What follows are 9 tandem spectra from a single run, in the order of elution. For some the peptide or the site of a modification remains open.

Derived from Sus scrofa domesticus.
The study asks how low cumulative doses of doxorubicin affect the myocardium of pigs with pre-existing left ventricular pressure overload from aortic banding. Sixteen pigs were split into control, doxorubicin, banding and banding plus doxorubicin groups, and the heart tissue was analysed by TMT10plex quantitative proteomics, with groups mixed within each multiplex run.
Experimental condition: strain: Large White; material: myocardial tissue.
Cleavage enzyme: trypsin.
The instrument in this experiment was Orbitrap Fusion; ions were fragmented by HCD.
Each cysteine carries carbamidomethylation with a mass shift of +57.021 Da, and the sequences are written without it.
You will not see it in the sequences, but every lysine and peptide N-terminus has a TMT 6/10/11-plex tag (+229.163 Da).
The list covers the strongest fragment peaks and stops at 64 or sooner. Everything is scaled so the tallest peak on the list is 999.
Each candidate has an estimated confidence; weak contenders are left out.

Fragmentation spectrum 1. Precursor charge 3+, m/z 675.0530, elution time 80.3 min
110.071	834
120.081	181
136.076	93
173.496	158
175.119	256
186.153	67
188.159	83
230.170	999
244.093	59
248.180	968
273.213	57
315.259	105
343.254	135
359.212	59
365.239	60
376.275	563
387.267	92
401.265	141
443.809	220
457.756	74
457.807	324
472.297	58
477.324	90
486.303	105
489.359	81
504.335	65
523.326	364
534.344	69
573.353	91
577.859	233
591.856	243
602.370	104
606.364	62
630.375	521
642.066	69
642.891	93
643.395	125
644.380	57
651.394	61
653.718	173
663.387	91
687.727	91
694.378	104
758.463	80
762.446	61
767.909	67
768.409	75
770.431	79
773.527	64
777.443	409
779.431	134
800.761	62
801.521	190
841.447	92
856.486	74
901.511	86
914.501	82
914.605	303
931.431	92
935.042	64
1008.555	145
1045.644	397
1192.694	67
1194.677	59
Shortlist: unassigned

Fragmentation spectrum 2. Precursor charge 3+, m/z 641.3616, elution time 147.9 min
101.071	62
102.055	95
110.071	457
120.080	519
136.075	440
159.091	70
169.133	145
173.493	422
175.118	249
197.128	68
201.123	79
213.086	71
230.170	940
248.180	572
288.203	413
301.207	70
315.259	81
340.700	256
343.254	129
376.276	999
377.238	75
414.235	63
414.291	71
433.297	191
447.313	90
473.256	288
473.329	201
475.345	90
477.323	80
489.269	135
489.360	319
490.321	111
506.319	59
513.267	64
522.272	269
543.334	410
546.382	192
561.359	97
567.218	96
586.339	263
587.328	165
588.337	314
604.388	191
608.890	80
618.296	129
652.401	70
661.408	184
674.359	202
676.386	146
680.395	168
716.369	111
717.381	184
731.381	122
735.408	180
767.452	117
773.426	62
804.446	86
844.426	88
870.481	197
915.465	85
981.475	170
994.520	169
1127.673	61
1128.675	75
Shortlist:
  FLADQQSEIDGLK | 0.90
Calculated mass: 1921.0562 Da; Matched intensity: 31%; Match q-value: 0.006; Stretches of unproven order: Q6-I9
Matched peaks: 376.276: y1, 230.170: whole tag, 120.080: Imm-F, 489.360: y2, 546.382: y3, 661.408: y4, 676.386: b4, 490.321: b2, 561.359: b3, 102.055: Imm-E, 804.446: b5, 377.238: b1, 773.426: y12++, 101.071: Imm-Q
Looks chimeric with: MGAVFMDAPVSGGVGAAR, 3+, precursor 641.33. Ions: 175.118: y1, 489.269: b3, 587.328: y7, 588.337: b4, 674.359: y8, 735.408: b5, 870.481: y10, 981.475: b7

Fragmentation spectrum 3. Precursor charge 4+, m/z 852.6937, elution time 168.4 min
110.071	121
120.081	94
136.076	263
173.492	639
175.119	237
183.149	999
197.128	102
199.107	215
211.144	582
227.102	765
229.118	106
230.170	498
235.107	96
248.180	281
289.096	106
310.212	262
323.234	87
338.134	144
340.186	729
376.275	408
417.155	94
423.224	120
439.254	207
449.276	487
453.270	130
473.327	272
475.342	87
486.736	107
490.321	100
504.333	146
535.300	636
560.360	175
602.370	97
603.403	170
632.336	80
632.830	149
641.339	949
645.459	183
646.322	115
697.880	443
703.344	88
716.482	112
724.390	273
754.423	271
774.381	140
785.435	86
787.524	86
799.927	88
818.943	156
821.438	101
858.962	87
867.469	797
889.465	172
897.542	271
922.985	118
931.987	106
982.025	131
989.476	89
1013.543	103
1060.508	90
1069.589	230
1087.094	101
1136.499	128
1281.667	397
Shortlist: unknown

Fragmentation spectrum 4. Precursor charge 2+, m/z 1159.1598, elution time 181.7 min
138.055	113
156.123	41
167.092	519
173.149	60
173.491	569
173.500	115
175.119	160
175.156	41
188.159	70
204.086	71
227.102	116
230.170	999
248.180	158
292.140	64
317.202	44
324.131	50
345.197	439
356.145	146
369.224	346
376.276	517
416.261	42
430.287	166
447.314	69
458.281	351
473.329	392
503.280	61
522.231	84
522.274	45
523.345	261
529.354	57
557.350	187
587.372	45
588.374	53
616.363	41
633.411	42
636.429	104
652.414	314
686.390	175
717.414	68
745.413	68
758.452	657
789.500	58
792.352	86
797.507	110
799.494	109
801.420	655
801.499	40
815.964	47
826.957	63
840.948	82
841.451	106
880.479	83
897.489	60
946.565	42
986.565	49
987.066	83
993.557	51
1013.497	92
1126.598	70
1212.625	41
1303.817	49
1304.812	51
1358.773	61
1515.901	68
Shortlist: no confident match
A peptide near this m/z would explain some peaks: DIVEDPDKFYIFK, 2+, precursor 1158.66. Ions: 376.276: y1, 458.281: b2, 523.345: y2, 557.350: b3, 636.429: y3, 686.390: b4, 799.494: y4, 801.420: b5, 946.565: y5, 1013.497: b7, 1303.817: y6, 1515.901: y8

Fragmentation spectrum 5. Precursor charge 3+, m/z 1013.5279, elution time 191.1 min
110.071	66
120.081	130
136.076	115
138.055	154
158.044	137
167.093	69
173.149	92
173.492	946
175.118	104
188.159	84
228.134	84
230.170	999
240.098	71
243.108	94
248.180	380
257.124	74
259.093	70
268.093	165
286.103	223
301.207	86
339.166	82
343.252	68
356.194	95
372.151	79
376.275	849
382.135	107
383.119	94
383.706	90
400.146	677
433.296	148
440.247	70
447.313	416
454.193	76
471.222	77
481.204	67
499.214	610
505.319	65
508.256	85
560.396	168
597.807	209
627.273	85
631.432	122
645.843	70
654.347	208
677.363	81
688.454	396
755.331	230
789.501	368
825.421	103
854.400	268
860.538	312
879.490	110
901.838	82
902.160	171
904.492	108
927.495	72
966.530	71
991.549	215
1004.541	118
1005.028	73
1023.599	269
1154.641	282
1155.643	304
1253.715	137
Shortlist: no peptide assigned

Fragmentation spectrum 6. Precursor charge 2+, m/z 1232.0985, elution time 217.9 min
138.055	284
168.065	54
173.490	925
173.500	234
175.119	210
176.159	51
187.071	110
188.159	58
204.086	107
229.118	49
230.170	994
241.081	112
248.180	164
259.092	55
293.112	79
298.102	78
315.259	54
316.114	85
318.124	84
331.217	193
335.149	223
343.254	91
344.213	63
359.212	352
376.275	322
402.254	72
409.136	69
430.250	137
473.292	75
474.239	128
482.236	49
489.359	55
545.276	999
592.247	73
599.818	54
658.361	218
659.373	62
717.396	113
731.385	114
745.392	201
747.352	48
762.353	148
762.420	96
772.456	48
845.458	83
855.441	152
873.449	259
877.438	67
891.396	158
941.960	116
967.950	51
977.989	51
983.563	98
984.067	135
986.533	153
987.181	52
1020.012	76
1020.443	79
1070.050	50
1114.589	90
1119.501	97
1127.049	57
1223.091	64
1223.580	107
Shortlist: no confident match

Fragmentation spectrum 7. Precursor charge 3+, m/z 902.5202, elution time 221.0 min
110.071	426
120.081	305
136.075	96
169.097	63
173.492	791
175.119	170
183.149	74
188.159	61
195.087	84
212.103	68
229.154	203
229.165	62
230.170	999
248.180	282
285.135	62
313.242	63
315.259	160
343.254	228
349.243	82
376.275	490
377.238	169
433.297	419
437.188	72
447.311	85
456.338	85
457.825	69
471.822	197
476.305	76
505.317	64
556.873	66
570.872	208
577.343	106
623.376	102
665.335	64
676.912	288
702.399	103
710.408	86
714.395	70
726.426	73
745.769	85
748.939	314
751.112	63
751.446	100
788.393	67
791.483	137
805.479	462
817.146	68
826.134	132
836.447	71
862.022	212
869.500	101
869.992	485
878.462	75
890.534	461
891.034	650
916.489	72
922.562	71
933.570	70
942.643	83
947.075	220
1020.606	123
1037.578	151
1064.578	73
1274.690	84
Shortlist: unknown

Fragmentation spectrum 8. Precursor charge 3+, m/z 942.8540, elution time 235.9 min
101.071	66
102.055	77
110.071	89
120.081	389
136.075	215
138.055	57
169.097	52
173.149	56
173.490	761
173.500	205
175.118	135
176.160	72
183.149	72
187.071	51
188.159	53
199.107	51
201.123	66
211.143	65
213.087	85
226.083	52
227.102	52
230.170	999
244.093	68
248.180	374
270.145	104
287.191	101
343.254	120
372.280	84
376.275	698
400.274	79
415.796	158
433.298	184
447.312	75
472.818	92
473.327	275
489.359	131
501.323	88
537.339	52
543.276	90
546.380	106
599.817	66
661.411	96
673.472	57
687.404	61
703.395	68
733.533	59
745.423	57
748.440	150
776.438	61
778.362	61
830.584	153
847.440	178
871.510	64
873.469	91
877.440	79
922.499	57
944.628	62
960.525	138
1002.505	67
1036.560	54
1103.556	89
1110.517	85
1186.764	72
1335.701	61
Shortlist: none found
A peptide near this m/z would explain some peaks: GITWGEETLMEYLENPKK, 3+, precursor 942.52. Ions: 376.275: y1, 400.274: b2, 501.323: b3, 687.404: b4, 733.533: y2, 830.584: y3, 873.469: b6, 944.628: y4, 1002.505: b7, 1103.556: b8, 1186.764: y6

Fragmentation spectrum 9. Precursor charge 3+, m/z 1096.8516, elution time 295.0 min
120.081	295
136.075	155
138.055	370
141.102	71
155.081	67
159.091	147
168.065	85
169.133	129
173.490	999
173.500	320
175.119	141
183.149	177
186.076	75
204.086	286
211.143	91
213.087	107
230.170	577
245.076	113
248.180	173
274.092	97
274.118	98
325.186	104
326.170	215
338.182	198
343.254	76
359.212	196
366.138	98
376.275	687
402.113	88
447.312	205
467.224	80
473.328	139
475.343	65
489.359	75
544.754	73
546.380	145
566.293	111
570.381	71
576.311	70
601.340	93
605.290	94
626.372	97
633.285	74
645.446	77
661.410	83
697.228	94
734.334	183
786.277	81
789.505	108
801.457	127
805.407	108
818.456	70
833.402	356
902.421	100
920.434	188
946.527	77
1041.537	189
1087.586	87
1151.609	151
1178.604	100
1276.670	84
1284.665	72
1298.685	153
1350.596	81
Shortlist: no confident match